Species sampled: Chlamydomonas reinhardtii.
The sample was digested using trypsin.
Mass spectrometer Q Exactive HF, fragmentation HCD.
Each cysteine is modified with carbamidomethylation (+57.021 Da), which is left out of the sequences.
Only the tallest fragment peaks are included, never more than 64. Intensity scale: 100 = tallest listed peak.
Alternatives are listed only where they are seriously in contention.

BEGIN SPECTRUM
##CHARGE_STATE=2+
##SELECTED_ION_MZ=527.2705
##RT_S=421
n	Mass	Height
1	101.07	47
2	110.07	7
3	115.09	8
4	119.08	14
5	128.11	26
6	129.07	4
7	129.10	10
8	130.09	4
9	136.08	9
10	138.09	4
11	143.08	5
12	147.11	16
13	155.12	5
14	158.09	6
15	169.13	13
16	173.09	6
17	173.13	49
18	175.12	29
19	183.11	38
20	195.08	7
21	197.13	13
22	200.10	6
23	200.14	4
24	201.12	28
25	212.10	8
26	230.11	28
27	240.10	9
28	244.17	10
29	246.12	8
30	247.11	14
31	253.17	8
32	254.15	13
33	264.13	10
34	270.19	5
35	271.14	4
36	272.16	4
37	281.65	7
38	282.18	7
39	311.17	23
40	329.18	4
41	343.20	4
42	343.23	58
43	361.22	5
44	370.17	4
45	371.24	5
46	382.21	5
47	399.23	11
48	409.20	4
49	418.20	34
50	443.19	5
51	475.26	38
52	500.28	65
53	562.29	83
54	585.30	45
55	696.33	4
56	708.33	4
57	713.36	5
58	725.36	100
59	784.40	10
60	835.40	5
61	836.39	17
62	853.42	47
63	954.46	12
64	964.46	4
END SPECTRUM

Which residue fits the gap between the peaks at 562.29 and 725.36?
A gap of 163.07 fits tyrosine (Y), residue mass 163.06.

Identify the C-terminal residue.
Arginine, R.

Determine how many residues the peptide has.
Length: 10 residues.

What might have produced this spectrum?
VTQYSGGSVR
Assignment confidence: very strong
Competing matches: -

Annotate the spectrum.
725.36 y7, 562.29 y6, 173.13 a2, 101.07 immonium Q, 853.42 y8, 475.26 y5, 183.11 b2-H2O, 175.12 y1, 201.12 b2, 230.11 int(TQ), 311.17 b3-H2O, 836.39 y8-NH3, 954.46 y9, 136.08 immonium Y, 212.10 int(TQ-H2O), 281.65 y6++, 158.09 y1-NH3, 835.40 y8-H2O, 361.22 y3, 329.18 b3, 708.33 y7-NH3

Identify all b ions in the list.
b2 and b3.

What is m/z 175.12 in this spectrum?
The peak at m/z 175.12 is y1: the last residue (R), charge 1+.